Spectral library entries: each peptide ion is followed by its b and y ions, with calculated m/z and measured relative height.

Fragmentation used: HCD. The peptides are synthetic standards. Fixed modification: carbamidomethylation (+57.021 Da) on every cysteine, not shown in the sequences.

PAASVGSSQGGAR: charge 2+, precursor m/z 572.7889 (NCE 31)
169.097 64 b2
175.119 9 y1
240.134 41 b3
327.166 27 b4
360.199 9 y4
426.235 9 b5
575.290 6 y6
662.322 14 y7
719.343 100 y8
818.411 24 y9
905.444 35 y10
976.481 47 y11
1047.518 18 y12

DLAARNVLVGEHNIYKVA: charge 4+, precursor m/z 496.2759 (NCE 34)
189.123 77 y2
229.118 100 b2
300.155 12 b3
317.218 20 y3
321.172 5 b6(2+)
370.706 13 b7(2+)
371.193 5 b4
422.737 17 y7(2+)
480.282 11 y4
515.769 27 y9(2+)
527.294 8 b5
561.649 28 y15(3+)
565.304 34 y10(2+)
585.328 93 y16(3+)
621.846 12 y11(2+)
638.344 63 b12(2+)
641.337 34 b6
695.365 7 b13(2+)
707.409 10 y6
728.401 7 y13(2+)
740.405 23 b7
806.452 14 y14(2+)
853.489 5 b8

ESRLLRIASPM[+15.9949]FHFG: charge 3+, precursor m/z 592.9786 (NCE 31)
223.108 56 y2
360.167 23 y3
373.183 4 b3
376.165 5 y6(2+)
378.230 7 b6(2+)
513.806 13 b9(2+)
635.850 50 b11(2+)
709.385 100 b12(2+)
751.323 8 y6
777.914 72 b13(2+)

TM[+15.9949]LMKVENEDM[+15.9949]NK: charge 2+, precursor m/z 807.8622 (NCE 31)
147.113 11 y1
249.090 76 b2
261.156 27 y2
362.174 100 b3
408.191 30 y3
493.215 15 b4
523.218 12 y4
561.758 7 y9(2+)
604.270 14 b10(2+)
627.279 12 y10(2+)
683.821 23 y11(2+)
720.378 11 b6
766.304 15 y6
849.421 12 b7
895.346 43 y7
994.415 62 y8
1092.506 10 b9
1122.510 41 y9
1207.533 14 b10
1253.550 28 y10
1366.634 11 y11

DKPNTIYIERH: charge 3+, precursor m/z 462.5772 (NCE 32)
156.077 23 y1
156.593 2 y2(2+)
221.114 1 y3(2+)
228.116 1 b4(2+)
244.129 9 b2
277.656 9 y4(2+)
278.640 4 b5(2+)
312.178 24 y2
335.182 1 b6(2+)
341.182 1 b3
359.188 17 y5(2+)
415.730 2 y6(2+)
441.220 49 y3
455.225 7 b4
466.253 1 y7(2+)
523.275 3 y8(2+)
554.305 61 y4
556.273 37 b5
571.801 14 y9(2+)
615.828 1 b10(2+)
635.849 1 y10(2+)
669.357 7 b6
717.368 100 y5
830.452 9 y6
832.420 2 b7
931.500 10 y7
1045.542 7 y8

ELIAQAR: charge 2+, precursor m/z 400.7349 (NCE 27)
175.119 7 y1
223.130 2 y4(2+)
243.134 13 b2
246.156 15 y2
279.672 8 y5(2+)
356.218 1 b3
374.215 28 y3
445.252 100 y4
558.336 60 y5
671.420 2 y6

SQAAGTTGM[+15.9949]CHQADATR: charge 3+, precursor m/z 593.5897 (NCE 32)
175.119 7 y1
216.098 91 b2
287.135 50 b3
347.204 17 y3
358.172 8 b4
533.268 10 y5
553.229 10 y9(2+)
581.740 18 y10(2+)
632.264 30 y11(2+)
661.326 10 y6
682.788 17 y12(2+)
711.298 85 y13(2+)
746.817 62 y14(2+)
782.336 100 y15(2+)
798.385 16 y7
821.346 17 b9
958.416 7 y8
1162.473 7 y10

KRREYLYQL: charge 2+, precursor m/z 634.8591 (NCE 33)
132.102 5 y1
260.160 25 y2
285.203 6 b2
285.677 10 b4(2+)
367.209 10 b5(2+)
423.751 27 b6(2+)
441.304 29 b3
505.283 70 b7(2+)
569.312 100 b8(2+)
570.812 21 y8(2+)
846.494 9 b6
984.515 19 y7
1009.558 9 b7

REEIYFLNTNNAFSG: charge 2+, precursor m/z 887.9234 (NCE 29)
163.071 12 y2
286.151 3 b2
310.140 15 y3
381.177 1 y4
415.194 11 b3
476.250 4 b7(2+)
495.220 2 y5
528.278 28 b4
533.272 2 b8(2+)
583.796 8 b9(2+)
609.263 1 y6
640.817 3 b10(2+)
691.341 41 b5
697.839 37 b11(2+)
733.357 100 b12(2+)
806.891 1 b13(2+)
824.353 3 y8
838.409 46 b6
937.437 2 y9
951.493 60 b7
1065.536 32 b8
1166.584 13 b9
1280.627 13 b10
1394.670 11 b11
1465.707 22 b12
1612.775 2 b13

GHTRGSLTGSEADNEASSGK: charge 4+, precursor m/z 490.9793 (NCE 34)
147.113 41 y1
195.088 24 b2
204.134 56 y2
291.166 46 y3
378.198 86 y4
405.714 22 b8(2+)
434.225 53 b9(2+)
449.235 100 y5
477.741 58 b10(2+)
542.263 66 b11(2+)
577.781 24 b12(2+)
578.278 49 y6
635.295 42 b13(2+)
635.296 42 y19(3+)
692.316 41 b14(2+)
692.321 41 y7
709.374 18 b7
807.348 16 y8
810.422 12 b8
867.443 16 b9

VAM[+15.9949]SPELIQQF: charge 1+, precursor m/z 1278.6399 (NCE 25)
166.086 1 y1
294.145 2 y2
318.148 3 b3
405.180 11 b4
422.203 7 y3
502.233 1 b5
535.287 3 y4
631.276 12 b6
648.372 6 y5
744.360 50 b7
857.444 100 b8
874.467 49 y7
961.499 15 y8
985.502 38 b9
1108.534 8 y9
1113.561 35 b10
1179.571 2 y10